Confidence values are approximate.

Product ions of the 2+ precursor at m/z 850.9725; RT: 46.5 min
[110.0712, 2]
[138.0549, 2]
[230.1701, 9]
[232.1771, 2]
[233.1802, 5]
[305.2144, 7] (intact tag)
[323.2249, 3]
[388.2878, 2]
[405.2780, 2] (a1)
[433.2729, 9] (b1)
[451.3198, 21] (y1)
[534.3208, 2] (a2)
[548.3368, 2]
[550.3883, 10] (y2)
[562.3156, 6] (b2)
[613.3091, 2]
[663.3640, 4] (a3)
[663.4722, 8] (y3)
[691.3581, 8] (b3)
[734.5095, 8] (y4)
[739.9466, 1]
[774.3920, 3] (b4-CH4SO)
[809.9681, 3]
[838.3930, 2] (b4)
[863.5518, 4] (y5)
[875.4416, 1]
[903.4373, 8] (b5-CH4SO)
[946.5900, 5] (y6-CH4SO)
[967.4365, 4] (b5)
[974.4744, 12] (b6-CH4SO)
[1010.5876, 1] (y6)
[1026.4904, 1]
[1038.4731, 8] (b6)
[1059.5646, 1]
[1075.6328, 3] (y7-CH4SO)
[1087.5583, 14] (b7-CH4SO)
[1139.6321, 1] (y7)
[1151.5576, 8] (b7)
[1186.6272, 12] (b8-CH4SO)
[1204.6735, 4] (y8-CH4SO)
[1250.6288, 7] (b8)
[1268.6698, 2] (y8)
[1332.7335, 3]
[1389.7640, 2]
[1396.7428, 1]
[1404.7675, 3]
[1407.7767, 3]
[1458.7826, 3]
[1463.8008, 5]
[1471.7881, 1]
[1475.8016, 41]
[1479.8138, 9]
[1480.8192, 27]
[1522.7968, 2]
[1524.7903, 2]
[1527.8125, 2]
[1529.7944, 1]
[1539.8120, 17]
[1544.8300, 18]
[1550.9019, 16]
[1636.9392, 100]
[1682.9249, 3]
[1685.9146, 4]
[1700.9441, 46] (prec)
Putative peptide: [+304.2071]-QEEM[+15.9949]EALVK[+304.2071]
Certainty: 99%
PTMs: a TMTpro tag on the N-terminus, oxidation on M4 and a TMTpro tag on K9
Monoisotopic mass: 1699.9312 Da
Precursor mass error: -0.4 ppm
Matched intensity: 43%
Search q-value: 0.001
Protein's organism: Rattus norvegicus
Cleavage: one end was not made by the enzyme

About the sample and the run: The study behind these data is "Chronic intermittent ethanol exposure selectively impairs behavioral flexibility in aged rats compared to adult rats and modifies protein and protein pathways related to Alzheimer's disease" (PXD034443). The sample material stems from Rattus norvegicus. Sample details: material: hippocampus; time: young adult (8 weeks old at start); tmt mix: ethanol gavage and water gavage rats; fraction: 14. Digestion protease: trypsin. MS instrument: Q Exactive HF.